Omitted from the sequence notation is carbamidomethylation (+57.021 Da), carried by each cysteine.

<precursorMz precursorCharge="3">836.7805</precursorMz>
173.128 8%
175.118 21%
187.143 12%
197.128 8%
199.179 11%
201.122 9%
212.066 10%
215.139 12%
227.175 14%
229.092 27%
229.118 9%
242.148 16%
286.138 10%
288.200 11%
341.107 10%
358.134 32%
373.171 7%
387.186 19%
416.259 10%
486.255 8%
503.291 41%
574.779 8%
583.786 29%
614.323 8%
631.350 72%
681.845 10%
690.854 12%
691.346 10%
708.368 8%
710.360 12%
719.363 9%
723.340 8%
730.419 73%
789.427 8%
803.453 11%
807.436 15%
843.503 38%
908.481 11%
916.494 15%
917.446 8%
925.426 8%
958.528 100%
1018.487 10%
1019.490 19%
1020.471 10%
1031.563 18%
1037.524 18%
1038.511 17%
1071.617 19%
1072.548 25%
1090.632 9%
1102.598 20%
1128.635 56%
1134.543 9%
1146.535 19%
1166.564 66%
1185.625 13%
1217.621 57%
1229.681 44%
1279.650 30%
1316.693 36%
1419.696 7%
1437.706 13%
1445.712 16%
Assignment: LQVEHTVTEEITGIDLVQSQIR
Confidence in the match: 0.99
Next best: -
Modified residues: none
Theoretical neutral mass: 2507.3231 Da
Backbone bonds with an ion: 17 of 21
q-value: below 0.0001
Protein: Pyruvate carboxylase (100115516, A0A7M7TEM9)
Protein positions: 329-350
Organism: Nasonia vitripennis
Observed mass: 2507.320 Da
Order not fixed by the main ion series: L1-Q2, V3-T6
Explained peaks:
internal-TV-CO 173.128
y1+ 175.118
internal-IT-CO 187.143
internal-IT-H2O 197.128
internal-TV 201.122
internal-IT 215.139
internal-VE 229.118
b2+ 242.148
internal-GID 286.138
y2+ 288.200
internal-TGID 387.186
y3+ 416.259
y4+ 503.291
b10-H2O++ 574.779
b10++ 583.786
y5-NH3+ 614.323
y5+ 631.350
b12-H2O++ 681.845
b12++ 690.854
b6-NH3+ 691.346
b6+ 708.368
b13-H2O++ 710.360
b13++ 719.363
y6+ 730.419
b7-H2O+ 789.427
b7+ 807.436
y7+ 843.503
b8+ 908.481
y8+ 958.528
b9+ 1037.524
y9+ 1071.617
y10+ 1128.635
b10+ 1166.564
y11+ 1229.681
b11+ 1279.650
b13-H2O+ 1419.696
b13+ 1437.706
Likely also present: NNEVDADLDLDLSIK, charge 2, m/z 837.41; its peaks: b2+ 229.092, b3+ 358.134, y7+ 803.453, y9+ 1031.563, y10+ 1102.598, y11+ 1217.621, y12+ 1316.693

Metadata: Source organism: Nasonia vitripennis. The protein sample was treated with trypsin for digestion. The instrument used was Q Exactive HF.